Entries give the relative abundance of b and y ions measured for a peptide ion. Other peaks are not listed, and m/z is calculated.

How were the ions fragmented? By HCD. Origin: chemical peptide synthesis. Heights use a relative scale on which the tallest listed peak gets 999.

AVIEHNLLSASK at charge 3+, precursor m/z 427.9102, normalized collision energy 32
Mz=147.113, rel=320, label=y1
Mz=171.113, rel=400, label=b2
Mz=234.145, rel=480, label=y2
Mz=305.182, rel=180, label=y3
Mz=392.214, rel=539, label=y4
Mz=435.246, rel=999, label=y8 2+
Mz=499.767, rel=180, label=y9 2+
Mz=505.298, rel=330, label=y5
Mz=550.298, rel=30, label=b5
Mz=556.309, rel=370, label=y10 2+
Mz=605.843, rel=40, label=y11 2+
Mz=618.382, rel=210, label=y6
Mz=664.341, rel=100, label=b6
Mz=732.425, rel=490, label=y7
Mz=777.425, rel=50, label=b7
Mz=869.484, rel=280, label=y8
Mz=998.527, rel=100, label=y9

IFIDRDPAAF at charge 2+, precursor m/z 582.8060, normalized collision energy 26
Mz=166.086, rel=450, label=y1
Mz=237.123, rel=330, label=y2
Mz=261.160, rel=410, label=b2
Mz=374.244, rel=20, label=b3
Mz=380.703, rel=30, label=b6 2+
Mz=405.213, rel=50, label=y4
Mz=429.229, rel=50, label=b7 2+
Mz=452.730, rel=20, label=y8 2+
Mz=464.748, rel=210, label=b8 2+
Mz=500.267, rel=120, label=b9 2+
Mz=526.264, rel=20, label=y9 2+
Mz=645.372, rel=30, label=b5
Mz=676.341, rel=40, label=y6
Mz=760.399, rel=150, label=b6
Mz=791.368, rel=260, label=y7
Mz=857.452, rel=30, label=b7
Mz=904.452, rel=999, label=y8
Mz=928.489, rel=559, label=b8
Mz=999.526, rel=519, label=b9
Mz=1051.521, rel=220, label=y9

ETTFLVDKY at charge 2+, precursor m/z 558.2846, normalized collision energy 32
Mz=182.081, rel=290, label=y1
Mz=231.098, rel=190, label=b2
Mz=310.176, rel=929, label=y2
Mz=319.181, rel=20, label=y5 2+
Mz=332.145, rel=100, label=b3
Mz=392.716, rel=50, label=y6 2+
Mz=425.203, rel=999, label=y3
Mz=479.214, rel=30, label=b4
Mz=524.271, rel=819, label=y4
Mz=592.298, rel=20, label=b5
Mz=637.356, rel=679, label=y5
Mz=784.424, rel=270, label=y6
Mz=885.472, rel=230, label=y7
Mz=986.519, rel=30, label=y8

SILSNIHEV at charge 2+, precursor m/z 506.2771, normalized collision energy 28
Mz=201.123, rel=519, label=b2
Mz=314.207, rel=60, label=b3
Mz=384.188, rel=280, label=y3
Mz=406.219, rel=100, label=y7 2+
Mz=497.272, rel=70, label=y4
Mz=611.315, rel=110, label=y5
Mz=698.347, rel=539, label=y6
Mz=811.431, rel=999, label=y7

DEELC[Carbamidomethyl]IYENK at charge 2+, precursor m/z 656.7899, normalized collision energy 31
Mz=147.113, rel=659, label=y1
Mz=245.077, rel=999, label=b2
Mz=261.156, rel=500, label=y2
Mz=374.119, rel=599, label=b3
Mz=390.198, rel=230, label=y3
Mz=487.203, rel=120, label=b4
Mz=553.262, rel=649, label=y4
Mz=666.346, rel=320, label=y5
Mz=826.376, rel=659, label=y6
Mz=939.460, rel=400, label=y7
Mz=1068.503, rel=350, label=y8